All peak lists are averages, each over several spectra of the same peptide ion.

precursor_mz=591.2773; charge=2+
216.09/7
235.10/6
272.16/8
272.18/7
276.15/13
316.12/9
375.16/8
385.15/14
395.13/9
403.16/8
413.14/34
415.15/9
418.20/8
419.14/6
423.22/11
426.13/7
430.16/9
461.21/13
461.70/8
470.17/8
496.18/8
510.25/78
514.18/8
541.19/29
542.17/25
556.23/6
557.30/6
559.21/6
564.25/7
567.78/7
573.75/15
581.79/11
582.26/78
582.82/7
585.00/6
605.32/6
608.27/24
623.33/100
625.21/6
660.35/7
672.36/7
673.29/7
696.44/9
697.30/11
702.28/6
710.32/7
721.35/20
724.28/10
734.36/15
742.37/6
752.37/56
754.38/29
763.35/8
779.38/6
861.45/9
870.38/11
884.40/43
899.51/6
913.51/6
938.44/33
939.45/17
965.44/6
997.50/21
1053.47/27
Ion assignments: 276.15: y2 | 423.22: y3 | 510.25: y4 | 623.33: y5 | 752.37: y6 | 938.44: y7 | 1053.47: y8 | 430.16: b3 | 559.21: b4 | 605.32: y5-H2O | 734.36: y6-H2O | 461.21: y7-NH3^2 | 413.14: b3-NH3 | 541.19: b4-H2O | 542.17: b4-NH3 | 216.09: a2 | 582.26: precursor-H2O^2 | 235.10: internal SF | 316.12: internal WE | 939.45: y7 13C
ID: QDWELSFEK [99%]
Modifications: none | Chemical formula: C54H76N12O18 | Backbone bonds with an ion: 7 of 8

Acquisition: The sample was prepared from Zea mays. The peptide ions were fragmented by CID.